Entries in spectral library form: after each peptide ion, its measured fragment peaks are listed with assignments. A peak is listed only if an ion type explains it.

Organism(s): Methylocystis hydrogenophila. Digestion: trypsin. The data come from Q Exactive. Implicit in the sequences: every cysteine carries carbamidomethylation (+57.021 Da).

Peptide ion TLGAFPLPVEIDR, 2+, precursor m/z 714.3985
938.530 <1.00> y8,
187.144 <0.37> a2,
272.160 <0.24> b3,
728.393 <0.22> y6,
1213.660 <0.21> y11,
1085.599 <0.18> y9,
343.198 <0.15> b4,
215.139 <0.15> b2,
120.081 <0.15> imm(F),
175.119 <0.10> y1,
315.203 <0.07> a4,
472.256 <0.07> b5-H2O,
183.149 <0.06> int PL-CO,
325.187 <0.06> b4-H2O,
462.272 <0.06> a5,
364.701 <0.06> y6^2,
211.144 <0.06> int PL,
543.307 <0.05> y9^2,
841.477 <0.05> y7,
469.769 <0.04> y8^2,
490.265 <0.04> b5,
242.151 <0.04> int LGA,
1156.638 <0.04> y10,
254.150 <0.03> b3-H2O,
197.129 <0.03> b2-H2O,
276.134 <0.03> int GAF,
403.230 <0.02> y3,
245.130 <0.02> int FP
P(correct): 0.99

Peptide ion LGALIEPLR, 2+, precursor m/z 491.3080
86.097 <1.00> imm(L/I),
627.383 <0.40> y5,
242.150 <0.35> b3,
171.113 <0.31> b2,
514.298 <0.24> y4,
385.256 <0.23> y3,
868.525 <0.22> y8,
740.468 <0.16> y6,
327.239 <0.12> a4,
175.119 <0.10> y1,
199.180 <0.07> int LI-CO,
70.066 <0.07> imm(P),
157.133 <0.06> int AL-CO,
355.234 <0.06> b4,
143.118 <0.06> a2,
84.045 <0.06> imm(E-H2O),
227.176 <0.05> int LI,
185.128 <0.05> int AL,
102.056 <0.04> imm(E)
P(correct): 0.99

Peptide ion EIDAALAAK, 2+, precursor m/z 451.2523
215.139 <1.00> a2,
659.372 <0.90> y7,
473.308 <0.54> y5,
86.097 <0.49> imm(L/I),
289.187 <0.45> y3,
544.345 <0.36> y6,
402.271 <0.35> y4,
218.150 <0.33> y2,
340.150 <0.32> b3-H2O,
225.123 <0.31> b2-H2O,
147.113 <0.26> y1,
411.187 <0.23> b4-H2O,
258.108 <0.21> int DAA,
159.076 <0.18> int DA-CO,
187.071 <0.15> int DA,
371.193 <0.14> int IDAA,
129.102 <0.14> y1-H2O,
256.165 <0.12> int AAL,
84.045 <0.12> imm(E-H2O),
102.056 <0.12> a1,
88.040 <0.11> imm(D),
130.087 <0.09> y1-NH3,
482.220 <0.08> b5-H2O,
185.128 <0.07> int AL,
327.203 <0.07> int AALA,
243.134 <0.05> b2,
200.139 <0.05> y2-H2O,
84.081 <0.04> imm(K-NH3),
641.358 <0.02> y7-H2O,
772.453 <0.02> y8
P(correct): 0.99